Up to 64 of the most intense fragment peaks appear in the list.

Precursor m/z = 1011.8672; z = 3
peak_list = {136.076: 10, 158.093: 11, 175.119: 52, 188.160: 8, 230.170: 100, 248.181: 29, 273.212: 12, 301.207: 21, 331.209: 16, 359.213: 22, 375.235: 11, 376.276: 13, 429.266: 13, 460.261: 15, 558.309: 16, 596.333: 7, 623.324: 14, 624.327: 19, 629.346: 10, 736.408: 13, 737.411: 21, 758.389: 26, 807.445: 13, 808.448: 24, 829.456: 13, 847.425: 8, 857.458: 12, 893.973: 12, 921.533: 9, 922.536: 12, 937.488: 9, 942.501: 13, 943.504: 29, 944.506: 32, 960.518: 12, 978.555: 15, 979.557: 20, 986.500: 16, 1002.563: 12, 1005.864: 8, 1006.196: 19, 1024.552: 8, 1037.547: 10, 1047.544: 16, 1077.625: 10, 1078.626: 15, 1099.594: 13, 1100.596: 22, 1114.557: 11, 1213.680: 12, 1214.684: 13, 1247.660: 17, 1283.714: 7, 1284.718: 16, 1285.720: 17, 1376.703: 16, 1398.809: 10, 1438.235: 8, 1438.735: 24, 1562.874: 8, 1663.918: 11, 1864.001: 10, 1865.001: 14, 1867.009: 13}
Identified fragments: y1-NH3 (158.093), y1 (175.119), tag ion (230.170), a1 (273.212), b1 (301.207), y3 (375.235), b2 (429.266), b3 (558.309), b4 (629.346), b5 (758.389), b10^2 (829.456), y7 (847.425), b6 (857.458), b11^2 (893.973), b12^2 (937.488), y8-H2O (942.501), y8 (960.518), b7 (986.500), precursor-H2O^3 (1005.864), precursor-NH3^3 (1006.196), y15^2 (1024.552), b14^2 (1037.547), y9 (1047.544), b8 (1114.557), y11 (1247.660), y12 (1376.703)
Possible sequences:
1) [TMT6plex]-AQEAEVEQWK[TMT6plex]ESLSIQSQELSR - firm
Elemental formula: C125[13C]8H215N33[15N]2O45 | Calculated monoisotopic mass: 3032.5820 Da | Precursor mass error: -0.7 ppm | Bonds covered: 16 of 21 | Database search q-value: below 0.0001 | Observed mass: 3032.580 Da | Residues whose order the peaks leave open: W9-K10, Q16-E19, L20-S21

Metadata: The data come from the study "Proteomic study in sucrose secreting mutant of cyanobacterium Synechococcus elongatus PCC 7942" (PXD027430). The biological source of the sample is Synechococcus elongatus PCC 7942 = FACHB-805. Conditions of this sample: strain: PCC 7942. Digestion: trypsin. The data come from Q Exactive HF.